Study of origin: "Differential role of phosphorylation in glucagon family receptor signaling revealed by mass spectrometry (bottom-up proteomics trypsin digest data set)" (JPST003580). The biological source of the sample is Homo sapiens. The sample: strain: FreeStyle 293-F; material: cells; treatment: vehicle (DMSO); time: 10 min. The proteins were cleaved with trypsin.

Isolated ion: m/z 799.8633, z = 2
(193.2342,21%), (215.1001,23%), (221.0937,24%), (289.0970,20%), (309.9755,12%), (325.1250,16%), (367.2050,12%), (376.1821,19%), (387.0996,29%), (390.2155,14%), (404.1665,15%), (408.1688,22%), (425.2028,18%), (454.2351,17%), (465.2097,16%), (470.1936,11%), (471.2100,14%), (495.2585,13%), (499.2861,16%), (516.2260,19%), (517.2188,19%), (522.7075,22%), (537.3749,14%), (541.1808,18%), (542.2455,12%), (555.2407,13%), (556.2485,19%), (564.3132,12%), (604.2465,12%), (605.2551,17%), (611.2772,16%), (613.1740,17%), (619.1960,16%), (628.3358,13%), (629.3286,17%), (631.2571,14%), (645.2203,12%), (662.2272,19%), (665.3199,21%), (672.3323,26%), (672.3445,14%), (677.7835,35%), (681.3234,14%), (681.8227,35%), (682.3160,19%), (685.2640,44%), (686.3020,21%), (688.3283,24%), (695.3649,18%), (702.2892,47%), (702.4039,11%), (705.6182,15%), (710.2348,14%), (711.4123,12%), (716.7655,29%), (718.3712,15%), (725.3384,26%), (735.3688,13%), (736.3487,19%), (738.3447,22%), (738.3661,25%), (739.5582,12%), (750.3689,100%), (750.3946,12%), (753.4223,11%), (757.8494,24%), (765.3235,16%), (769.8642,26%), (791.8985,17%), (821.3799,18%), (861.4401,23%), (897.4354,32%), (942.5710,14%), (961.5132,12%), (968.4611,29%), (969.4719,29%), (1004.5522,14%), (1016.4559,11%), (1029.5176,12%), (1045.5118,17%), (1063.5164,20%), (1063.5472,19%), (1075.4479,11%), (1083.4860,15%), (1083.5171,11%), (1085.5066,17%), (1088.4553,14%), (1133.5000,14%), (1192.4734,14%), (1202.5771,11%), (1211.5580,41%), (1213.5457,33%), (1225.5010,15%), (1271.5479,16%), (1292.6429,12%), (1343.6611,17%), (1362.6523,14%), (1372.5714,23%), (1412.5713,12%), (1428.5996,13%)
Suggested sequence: (+57.02)-LGC(+57.02)QDAFPEVYDK
Estimated probability: 90%
PTMs: carbamidomethylation on the N-terminus and carbamidomethylation on C3
Formula: C70H103N17O24S
Calculated monoisotopic mass: 1597.7083 Da
Precursor error: +2.4 ppm
Share of listed intensity explained: 26%
Cleavages seen: 9 of 12
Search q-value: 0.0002
From protein: Delta(24)-sterol reductase (DHCR24, Q15392)
Protein positions: 497-509
Precursor neutral mass: 1597.712 Da
Order not shown by the fragments: P8-E9, Y11-K13
Peaks accounted for: 408.1688 -> y3-17, 425.2028 -> y3, 516.2260 -> b4, 542.2455 -> y9(2+), 631.2571 -> b5, 677.7835 -> y11-17(2+), 685.2640 -> b6-17, 686.3020 -> y11(2+), 702.2892 -> b6, 750.3689 -> y6, 897.4354 -> y7, 968.4611 -> y8, 969.4719 -> y8 iso1, 1075.4479 -> b9, 1083.4860 -> y9, 1211.5580 -> y10, 1428.5996 -> y12